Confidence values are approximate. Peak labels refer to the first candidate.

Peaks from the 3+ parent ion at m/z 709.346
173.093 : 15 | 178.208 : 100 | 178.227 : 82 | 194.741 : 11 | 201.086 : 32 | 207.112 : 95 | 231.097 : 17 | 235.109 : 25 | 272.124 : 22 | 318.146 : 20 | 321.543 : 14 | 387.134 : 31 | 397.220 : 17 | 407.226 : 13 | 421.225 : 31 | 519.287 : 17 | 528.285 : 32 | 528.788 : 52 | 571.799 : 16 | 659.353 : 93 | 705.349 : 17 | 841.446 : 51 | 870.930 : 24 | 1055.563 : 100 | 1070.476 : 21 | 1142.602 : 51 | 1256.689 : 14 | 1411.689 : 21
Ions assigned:
m/z 659.353: y5
m/z 1055.563: y8 +PGK[+114.0429]
m/z 528.285: y8^2+
m/z 1142.602: y9 +S
m/z 571.799: y9^2+
m/z 235.109: b2 +SF
m/z 519.287: y8-18^2+
m/z 318.146: b3-18
m/z 207.112: a2
m/z 231.097: int TE
m/z 397.220: int PGK[+114.0429]
Top hit: SFTETMSSLSPGK[+114.0429]PWQTK
Confidence: 60%

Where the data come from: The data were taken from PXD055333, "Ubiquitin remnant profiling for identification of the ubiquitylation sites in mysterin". The biological material was derived from Homo sapiens. Experimental condition: strain: HEK293T; material: cells; extract: K-ε-GG ubiquitin remnant peptide enrichment. The proteins had been digested by trypsin. Run on Orbitrap Fusion Lumos, fragmented with HCD.